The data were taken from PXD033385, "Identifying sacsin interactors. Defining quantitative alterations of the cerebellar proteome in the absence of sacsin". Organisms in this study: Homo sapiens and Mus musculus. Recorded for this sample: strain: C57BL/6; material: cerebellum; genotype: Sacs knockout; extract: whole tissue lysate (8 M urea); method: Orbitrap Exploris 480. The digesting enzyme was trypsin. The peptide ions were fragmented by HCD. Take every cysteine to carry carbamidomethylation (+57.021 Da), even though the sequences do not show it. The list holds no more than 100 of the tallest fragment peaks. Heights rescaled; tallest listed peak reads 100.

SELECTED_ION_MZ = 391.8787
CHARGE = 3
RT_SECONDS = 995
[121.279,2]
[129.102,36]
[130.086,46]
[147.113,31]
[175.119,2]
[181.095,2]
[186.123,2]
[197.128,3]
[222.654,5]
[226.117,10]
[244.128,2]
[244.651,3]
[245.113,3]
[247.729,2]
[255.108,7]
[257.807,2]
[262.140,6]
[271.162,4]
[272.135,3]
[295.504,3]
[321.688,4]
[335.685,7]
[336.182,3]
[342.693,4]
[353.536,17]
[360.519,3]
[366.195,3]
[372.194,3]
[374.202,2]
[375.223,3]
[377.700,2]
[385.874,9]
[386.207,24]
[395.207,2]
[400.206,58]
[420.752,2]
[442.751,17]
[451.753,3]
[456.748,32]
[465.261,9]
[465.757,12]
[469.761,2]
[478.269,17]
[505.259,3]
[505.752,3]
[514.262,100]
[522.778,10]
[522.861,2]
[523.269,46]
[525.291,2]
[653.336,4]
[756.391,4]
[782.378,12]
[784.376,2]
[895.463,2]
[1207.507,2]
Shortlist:
- DRIREEIDK - 99%
Modified residues: none
Elemental formula: C48H84N16O18
Monoisotopic mass: 1172.6149 Da
Matched intensity: 69%
Bonds covered: 8 of 8
Measured neutral mass: 1172.614 Da
Residues whose order the peaks leave open: none
Assigned peaks:
  129.10 y1-H2O
  130.09 y1-NH3
  147.11 y1
  244.13 y2-H2O
  245.11 y2-NH3
  255.11 b2-NH3
  262.14 y2
  271.16 b4²⁺
  272.14 b2
  335.69 b5²⁺
  353.54 y8³⁺
  375.22 y3
  385.87 p-H2O³⁺
  386.21 p-NH3³⁺
  395.21 y6²⁺
  400.21 b6²⁺
  451.75 y7²⁺
  456.75 b7²⁺
  505.26 b8-H2O²⁺
  505.75 b8-NH3²⁺
  514.26 b8²⁺
  653.34 b5-NH3
  782.38 b6-NH3
  895.46 b7-NH3